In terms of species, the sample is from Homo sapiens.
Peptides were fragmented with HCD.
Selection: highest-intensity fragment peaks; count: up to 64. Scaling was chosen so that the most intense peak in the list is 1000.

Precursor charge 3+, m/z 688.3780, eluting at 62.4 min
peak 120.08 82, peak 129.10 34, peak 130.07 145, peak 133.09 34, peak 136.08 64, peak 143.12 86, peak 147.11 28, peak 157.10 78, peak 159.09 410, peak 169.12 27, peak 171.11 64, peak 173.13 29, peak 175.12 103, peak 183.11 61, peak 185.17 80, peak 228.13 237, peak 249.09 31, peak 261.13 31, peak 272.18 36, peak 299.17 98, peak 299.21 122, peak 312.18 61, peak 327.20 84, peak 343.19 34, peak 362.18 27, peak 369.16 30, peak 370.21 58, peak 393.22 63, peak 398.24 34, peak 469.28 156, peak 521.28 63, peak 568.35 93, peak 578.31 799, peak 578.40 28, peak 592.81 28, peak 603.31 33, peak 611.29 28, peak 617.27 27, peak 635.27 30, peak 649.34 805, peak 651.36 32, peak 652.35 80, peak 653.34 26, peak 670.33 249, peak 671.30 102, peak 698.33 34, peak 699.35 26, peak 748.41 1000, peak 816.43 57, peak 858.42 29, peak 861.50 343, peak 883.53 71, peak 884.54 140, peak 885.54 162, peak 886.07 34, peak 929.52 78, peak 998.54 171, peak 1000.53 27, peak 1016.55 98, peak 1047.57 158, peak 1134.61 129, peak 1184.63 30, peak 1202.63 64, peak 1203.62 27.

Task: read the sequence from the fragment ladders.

The precursor at m/z 688.3780 with charge 3+ has a neutral mass of 2062.112 Da.

y series from the C-terminal end, starting value H2O + H+ (19.018):
y1 175.12: +156.10 = R
y3 393.22: +218.10 = maybe A + F; order not shown
y4 521.28: +128.06 = Q
y5 578.31: +57.03 = G
y6 649.34: +71.03 = A
y7 748.41: +99.07 = V
y8 861.50: +113.09 = L/I
y9 1047.57: +186.07 = W
y10 1134.61: +87.04 = S
Step from the final y ion to the whole peptide (MH+): 928.51 = a gap (residues unknown)

b ladder from the N-terminus, baseline proton = 1.007:
b? 157.10: +156.09 = maybe R, or G + V; order not shown
b? 228.13: +71.03 = A
b? 327.20: +99.07 = V
b? 398.24: +71.04 = A
b? 469.28: +71.04 = A
b? 568.35: +99.07 = V
b? 816.43: +248.08 = maybe M(+15.99) + T; order not shown
b? 929.52: +113.09 = L/I
b? 1016.55: +87.03 = S
b? 1202.63: +186.08 = W

Together the steps give (156.09 Da)AVAAV(248.08 Da)LSWLVAGQ(218.10 Da)R, with each open stretch written as its mass. I and L are not distinguished.

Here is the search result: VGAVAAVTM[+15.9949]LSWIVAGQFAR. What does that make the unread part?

VG weighs 156.090, for the gap of 156.09.
TM[+15.9949] weighs 248.083, for the gap of 248.08.
FA weighs 218.106, for the gap of 218.10.
The whole peptide comes to 2062.103 Da, against 2062.112 measured.

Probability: 99%
Fragment annotation: 120.08 (imm(F)), 129.10 (a2+), 143.12 (int. AV-CO), 157.10 (b2+), 159.09 (imm(W)), 171.11 (int. AV), 175.12 (y1+), 228.13 (b3+), 249.09 (int. TM[+15.9949]), 261.13 (int. M[+15.9949]L), 299.17 (int. GAVA), 299.21 (a4+), 327.20 (b4+), 362.18 (int. TM[+15.9949]L), 393.22 (y3+), 398.24 (b5+), 469.28 (b6+), 521.28 (y4+), 568.35 (b7+), 578.31 (y5+), 649.34 (y6+), 748.41 (y7+), 816.43 (b9+), 861.50 (y8+), 929.52 (b10+), 998.54 (b11-H2O+), 1016.55 (b11+), 1047.57 (y9+), 1134.61 (y10+), 1202.63 (b12+)